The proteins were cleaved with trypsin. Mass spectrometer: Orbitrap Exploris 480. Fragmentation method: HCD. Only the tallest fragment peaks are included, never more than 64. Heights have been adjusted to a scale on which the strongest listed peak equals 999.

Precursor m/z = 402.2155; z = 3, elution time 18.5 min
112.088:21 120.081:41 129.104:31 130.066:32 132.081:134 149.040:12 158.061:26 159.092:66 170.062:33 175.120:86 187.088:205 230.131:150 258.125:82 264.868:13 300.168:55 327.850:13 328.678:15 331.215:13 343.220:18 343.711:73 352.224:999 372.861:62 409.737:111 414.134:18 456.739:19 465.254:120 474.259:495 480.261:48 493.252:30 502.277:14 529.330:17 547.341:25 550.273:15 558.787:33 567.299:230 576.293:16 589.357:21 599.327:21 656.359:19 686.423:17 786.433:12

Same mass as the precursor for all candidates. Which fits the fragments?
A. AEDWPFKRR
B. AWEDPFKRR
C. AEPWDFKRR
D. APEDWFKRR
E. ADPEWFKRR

B, peptide AWEDPFKRR. Ion matches (b and y): 4 for A, 6 for B, 3 for C, 3 for D and 3 for E.

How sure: 0.99
Fragment assignments: 112.088 immonium R-17 | 120.081 immonium F | 159.092 immonium W | 175.120 y1 | 230.131 a2 | 258.125 b2 | 343.711 y5-17^2 | 352.224 y5^2 | 409.737 y6^2 | 465.254 y7-18^2 | 474.259 y7^2 | 529.330 internal-PFKR | 558.787 y8-17^2 | 567.299 y8^2 | 589.357 y4-17